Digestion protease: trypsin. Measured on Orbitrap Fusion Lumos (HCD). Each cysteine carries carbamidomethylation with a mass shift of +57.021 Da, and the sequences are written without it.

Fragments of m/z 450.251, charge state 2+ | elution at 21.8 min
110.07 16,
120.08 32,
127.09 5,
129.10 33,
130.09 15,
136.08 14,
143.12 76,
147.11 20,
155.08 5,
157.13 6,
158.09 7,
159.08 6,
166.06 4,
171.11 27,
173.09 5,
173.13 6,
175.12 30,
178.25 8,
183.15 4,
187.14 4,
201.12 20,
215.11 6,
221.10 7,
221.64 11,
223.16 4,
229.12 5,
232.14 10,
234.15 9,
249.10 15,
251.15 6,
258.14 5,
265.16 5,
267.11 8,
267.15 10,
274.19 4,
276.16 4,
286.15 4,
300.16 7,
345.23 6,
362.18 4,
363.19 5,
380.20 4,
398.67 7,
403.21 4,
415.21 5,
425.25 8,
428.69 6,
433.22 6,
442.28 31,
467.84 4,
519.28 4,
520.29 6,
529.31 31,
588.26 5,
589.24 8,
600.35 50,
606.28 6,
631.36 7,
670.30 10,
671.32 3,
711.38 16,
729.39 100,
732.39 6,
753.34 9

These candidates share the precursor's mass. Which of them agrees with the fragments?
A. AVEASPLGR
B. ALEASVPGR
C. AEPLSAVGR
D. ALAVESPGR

Candidate A, AVEASPLGR. Series b and y, matched ions: 11 for A, 2 for B, 2 for C and 2 for D.

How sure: almost certain
Interpreted peaks:
  175.12 y1
  232.14 y2
  345.23 y3
  442.28 y4
  221.64 y4²⁺
  529.31 y5
  265.16 y5²⁺
  600.35 y6
  729.39 y7
  171.11 b2
  300.16 b3
  158.09 y1-NH3
  215.11 y2-NH3
  425.25 y4-NH3
  711.38 y7-H2O
  143.12 a2
  159.08 internal-AS
  201.12 internal-VE-CO
  229.12 internal-VE